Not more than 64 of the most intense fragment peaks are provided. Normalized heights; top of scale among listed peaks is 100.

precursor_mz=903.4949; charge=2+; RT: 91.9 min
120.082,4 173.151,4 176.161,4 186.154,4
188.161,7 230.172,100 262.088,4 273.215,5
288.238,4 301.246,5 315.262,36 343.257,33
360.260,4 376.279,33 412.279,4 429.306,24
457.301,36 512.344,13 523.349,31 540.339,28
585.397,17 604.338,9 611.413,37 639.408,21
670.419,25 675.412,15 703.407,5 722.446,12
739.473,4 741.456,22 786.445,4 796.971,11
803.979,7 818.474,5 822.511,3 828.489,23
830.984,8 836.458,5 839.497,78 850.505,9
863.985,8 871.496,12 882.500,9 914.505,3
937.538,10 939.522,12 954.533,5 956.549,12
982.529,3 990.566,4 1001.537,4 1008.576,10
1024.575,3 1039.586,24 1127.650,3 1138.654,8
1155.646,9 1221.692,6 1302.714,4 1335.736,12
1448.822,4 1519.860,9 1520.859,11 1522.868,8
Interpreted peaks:
376.279	y1
523.349	y2
670.419	y3
741.456	y4
828.489	y5
956.549	y6
343.257	b1
457.301	b2
604.338	b3
703.407	b4
939.522	y6-NH3
1039.586	y7-CH4SO
1138.654	y8-CH4SO
540.339	b3-CH4SO
639.408	b4-CH4SO
786.445	b5-CH4SO
914.505	b6-CH4SO
1001.537	b7-CH4SO
315.262	a1
429.306	a2
675.412	a4
871.496	parent-CH4SO++
120.082	imm(F)
230.172	intact tag
Best candidate: (tmt)-INM(ox)VM(ox)QSAFFK(tmt) 99%
Mods: a TMT 6/10/11-plex tag on the N-terminus, oxidation on M3, oxidation on M5 and a TMT 6/10/11-plex tag on K11
Chemical formula: C76[13C]8H134N16[15N]2O21S2
Calculated monoisotopic mass: 1804.9621 Da
Precursor mass error: +7.3 ppm
Explained intensity: 59%
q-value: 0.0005

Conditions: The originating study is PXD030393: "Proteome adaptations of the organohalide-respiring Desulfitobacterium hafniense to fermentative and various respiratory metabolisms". Sample origin: Desulfitobacterium hafniense DCB-2. The sample: strain: DCB-2; material: cells; extract: OFF-Gel peptide fraction; fraction: 12. The proteins had been digested by trypsin. MS2 spectra: HCD, acquired on Orbitrap Fusion Lumos.